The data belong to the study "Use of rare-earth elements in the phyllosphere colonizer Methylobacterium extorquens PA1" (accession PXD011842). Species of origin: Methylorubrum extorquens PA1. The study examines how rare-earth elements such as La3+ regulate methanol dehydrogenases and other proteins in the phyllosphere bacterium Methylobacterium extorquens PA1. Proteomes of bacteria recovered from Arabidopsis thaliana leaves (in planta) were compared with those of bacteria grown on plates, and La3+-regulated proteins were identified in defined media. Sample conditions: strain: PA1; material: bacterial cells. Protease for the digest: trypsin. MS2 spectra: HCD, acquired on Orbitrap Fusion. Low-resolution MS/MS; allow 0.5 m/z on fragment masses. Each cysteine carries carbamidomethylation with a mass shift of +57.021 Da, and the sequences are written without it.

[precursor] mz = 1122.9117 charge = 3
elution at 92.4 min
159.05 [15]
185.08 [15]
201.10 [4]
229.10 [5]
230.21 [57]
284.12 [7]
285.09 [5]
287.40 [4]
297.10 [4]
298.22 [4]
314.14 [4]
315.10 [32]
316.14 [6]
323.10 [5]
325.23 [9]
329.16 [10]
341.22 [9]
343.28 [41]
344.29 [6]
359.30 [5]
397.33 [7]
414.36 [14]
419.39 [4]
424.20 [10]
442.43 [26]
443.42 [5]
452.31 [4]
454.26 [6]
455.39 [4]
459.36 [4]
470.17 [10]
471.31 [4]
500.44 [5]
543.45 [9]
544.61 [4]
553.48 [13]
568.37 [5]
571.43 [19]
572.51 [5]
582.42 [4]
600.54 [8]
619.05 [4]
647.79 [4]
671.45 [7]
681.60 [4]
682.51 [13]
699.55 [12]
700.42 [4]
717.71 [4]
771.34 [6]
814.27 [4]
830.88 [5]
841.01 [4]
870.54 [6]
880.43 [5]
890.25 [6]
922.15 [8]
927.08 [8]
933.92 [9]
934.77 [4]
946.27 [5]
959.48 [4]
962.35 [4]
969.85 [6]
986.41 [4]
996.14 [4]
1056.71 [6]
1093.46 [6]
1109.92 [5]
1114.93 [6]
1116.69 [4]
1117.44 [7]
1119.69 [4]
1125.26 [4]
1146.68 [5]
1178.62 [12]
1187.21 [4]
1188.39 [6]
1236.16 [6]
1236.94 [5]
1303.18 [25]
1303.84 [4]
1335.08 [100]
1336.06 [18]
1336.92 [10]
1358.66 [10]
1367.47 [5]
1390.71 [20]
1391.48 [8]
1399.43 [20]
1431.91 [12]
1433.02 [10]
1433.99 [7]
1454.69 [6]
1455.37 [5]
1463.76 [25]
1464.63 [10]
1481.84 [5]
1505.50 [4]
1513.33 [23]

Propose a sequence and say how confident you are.
TGAIVEQPTDGLFVAIGHQPATGIFEGQLPM[+15.9949]R
Confidence: 0.98

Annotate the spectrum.
419.39,y3+ +PM[+15.9949]R
359.30,y6++ +GQL
582.42,y10++
1335.08,y25++
230.21,b3+ +TGA
343.28,b4+ +I
442.43,b5+ +V
571.43,b6+ +E
699.55,b7+ +Q
1146.68,y10-NH3+
325.23,b4-H2O+
553.48,b6-H2O+
682.51,b7-NH3+
414.36,a5+
543.45,a6+
443.42,b5+ isotope
572.51,b6+ isotope
700.42,b7+ isotope

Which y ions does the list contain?
y3, y6, y10 and y25.

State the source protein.
Thioredoxin reductase (trxB, A0A1S1P1D4), residues 227 to 258.

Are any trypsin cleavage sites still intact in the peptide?
Zero.

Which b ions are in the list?
b3, b4, b5, b6 and b7.